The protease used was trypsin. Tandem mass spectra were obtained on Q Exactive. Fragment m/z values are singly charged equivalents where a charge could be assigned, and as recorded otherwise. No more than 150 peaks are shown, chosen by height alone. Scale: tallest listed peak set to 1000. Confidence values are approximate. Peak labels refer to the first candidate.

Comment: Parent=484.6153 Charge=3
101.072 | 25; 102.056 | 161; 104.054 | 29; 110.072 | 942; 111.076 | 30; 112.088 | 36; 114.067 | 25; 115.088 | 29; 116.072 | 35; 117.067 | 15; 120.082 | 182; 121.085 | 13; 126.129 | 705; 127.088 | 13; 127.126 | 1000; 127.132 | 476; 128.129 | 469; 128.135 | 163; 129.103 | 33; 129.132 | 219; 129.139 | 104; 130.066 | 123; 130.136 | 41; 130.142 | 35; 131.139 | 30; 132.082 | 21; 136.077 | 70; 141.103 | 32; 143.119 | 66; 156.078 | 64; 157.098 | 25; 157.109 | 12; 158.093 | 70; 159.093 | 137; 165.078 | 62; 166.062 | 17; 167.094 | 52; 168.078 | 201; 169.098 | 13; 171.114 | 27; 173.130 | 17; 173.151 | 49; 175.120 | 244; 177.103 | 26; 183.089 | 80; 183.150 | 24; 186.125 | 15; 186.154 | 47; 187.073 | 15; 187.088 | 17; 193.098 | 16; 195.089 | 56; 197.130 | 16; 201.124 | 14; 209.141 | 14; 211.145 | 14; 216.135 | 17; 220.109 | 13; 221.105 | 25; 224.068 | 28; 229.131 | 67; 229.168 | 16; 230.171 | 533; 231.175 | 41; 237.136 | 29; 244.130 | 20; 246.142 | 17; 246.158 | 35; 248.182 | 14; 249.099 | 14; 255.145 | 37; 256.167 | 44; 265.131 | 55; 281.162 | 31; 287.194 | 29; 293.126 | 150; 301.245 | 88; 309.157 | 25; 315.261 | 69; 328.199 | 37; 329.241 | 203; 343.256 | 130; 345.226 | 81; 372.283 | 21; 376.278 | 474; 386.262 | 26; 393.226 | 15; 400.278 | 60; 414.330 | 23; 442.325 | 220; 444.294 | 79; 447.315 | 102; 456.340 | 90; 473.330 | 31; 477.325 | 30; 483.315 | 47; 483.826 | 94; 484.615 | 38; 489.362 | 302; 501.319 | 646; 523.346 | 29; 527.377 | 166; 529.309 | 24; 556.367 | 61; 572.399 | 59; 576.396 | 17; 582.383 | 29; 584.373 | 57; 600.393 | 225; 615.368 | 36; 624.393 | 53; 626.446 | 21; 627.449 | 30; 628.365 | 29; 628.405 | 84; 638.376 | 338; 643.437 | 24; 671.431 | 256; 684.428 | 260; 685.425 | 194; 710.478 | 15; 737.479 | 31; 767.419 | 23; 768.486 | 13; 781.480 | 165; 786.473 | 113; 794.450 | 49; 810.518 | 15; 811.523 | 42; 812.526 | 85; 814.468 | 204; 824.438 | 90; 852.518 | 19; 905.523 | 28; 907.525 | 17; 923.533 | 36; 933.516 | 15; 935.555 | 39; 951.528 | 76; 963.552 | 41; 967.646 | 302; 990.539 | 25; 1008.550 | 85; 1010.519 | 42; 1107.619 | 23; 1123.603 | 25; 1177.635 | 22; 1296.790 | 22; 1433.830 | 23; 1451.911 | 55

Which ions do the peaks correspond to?
mz,ion
175.12,y1 +R
246.16,y2 +A
345.23,y3 +V
444.29,y4 +V
501.32,y5 +G
638.38,y6 +H
767.42,y7 +E
824.44,y8 +G
1010.52,y9 +W
1123.60,y10 +L
329.24,b1 +[+229.1629]-V
442.33,b2 +L
628.41,b3 +W
814.47,b5 +GE
951.53,b6 +H
1008.55,b7 +G
1107.62,b8 +V
157.11,y1-H2O
158.09,y1-NH3
229.13,y2-NH3
328.20,y3-NH3
933.52,b6-H2O
990.54,b7-H2O
301.25,a1
414.33,a2
786.47,a5
923.53,a6
484.62,parent+++
256.17,internal GVV
393.23,internal HGVV
102.06,imm E
110.07,imm H
112.09,imm R-NH3
159.09,imm W
230.17,intact tag
126.13,reporter
127.13,reporter
127.13,reporter
128.13,reporter
128.14,reporter
129.13,reporter
129.14,reporter
130.14,reporter
130.14,reporter
131.14,reporter
111.08,imm H isotope
231.18,intact tag isotope

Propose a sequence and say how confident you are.
* [+229.1629]-VLWGEHGVVAR: 99%

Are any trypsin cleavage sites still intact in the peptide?
No missed cleavages.

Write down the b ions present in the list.
b1, b2, b3, b5, b6, b7 and b8.

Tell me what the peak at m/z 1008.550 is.
Peak m/z 1008.550 -> b7: the first 7 residues (VLWGEHG), charge 1+.

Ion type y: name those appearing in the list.
y1, y2, y3, y4, y5, y6, y7, y8, y9 and y10.